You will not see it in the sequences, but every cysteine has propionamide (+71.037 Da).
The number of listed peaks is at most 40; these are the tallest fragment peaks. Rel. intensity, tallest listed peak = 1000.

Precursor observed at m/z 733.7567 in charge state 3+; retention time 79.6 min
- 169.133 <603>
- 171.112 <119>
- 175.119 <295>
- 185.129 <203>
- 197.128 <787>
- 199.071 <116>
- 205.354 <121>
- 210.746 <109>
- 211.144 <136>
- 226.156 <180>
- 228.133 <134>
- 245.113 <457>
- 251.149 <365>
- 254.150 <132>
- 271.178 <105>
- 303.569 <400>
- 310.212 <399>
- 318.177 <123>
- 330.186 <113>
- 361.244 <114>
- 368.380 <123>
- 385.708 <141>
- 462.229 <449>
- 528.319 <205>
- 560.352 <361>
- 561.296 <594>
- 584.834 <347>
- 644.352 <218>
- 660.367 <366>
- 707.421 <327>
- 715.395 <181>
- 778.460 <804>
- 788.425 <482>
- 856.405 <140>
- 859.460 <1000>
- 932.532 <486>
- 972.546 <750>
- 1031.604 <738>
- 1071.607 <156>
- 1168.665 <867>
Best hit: LHPLVFAPGVPVIAQVVGTER
Conf.: very high
Alternatives: n/a
PTMs: none; Elemental formula: C103H167N27O26; Theoretical neutral mass: 2198.2576 Da; Bonds covered: 14 of 20; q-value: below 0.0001; Measured neutral mass: 2198.248 Da
Peaks accounted for: {"859.46": "y8", "1168.67": "y11", "778.46": "b7", "197.13": "internal VP", "972.55": "y9", "1031.60": "b10", "169.13": "internal VP-28", "561.30": "y5", "932.53": "b9", "788.43": "y7", "462.23": "y4", "310.21": "internal PLV", "660.37": "y6", "251.15": "b2", "560.35": "b5", "584.83": "y11^2", "707.42": "b6", "175.12": "y1", "528.32": "internal PLVFA", "185.13": "internal IA", "1071.61": "y10", "385.71": "y7-18^2", "211.14": "internal PL", "228.13": "internal QV", "254.15": "internal PGV", "318.18": "internal VFA", "330.19": "b3-18"}

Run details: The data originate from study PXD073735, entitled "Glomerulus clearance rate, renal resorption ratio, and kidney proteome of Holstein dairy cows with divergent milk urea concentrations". Sample from Bos taurus. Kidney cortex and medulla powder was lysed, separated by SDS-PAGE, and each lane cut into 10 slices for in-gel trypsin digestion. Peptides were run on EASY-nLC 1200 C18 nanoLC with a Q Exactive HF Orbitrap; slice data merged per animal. Digestion enzyme: trypsin. Measured on Q Exactive HF.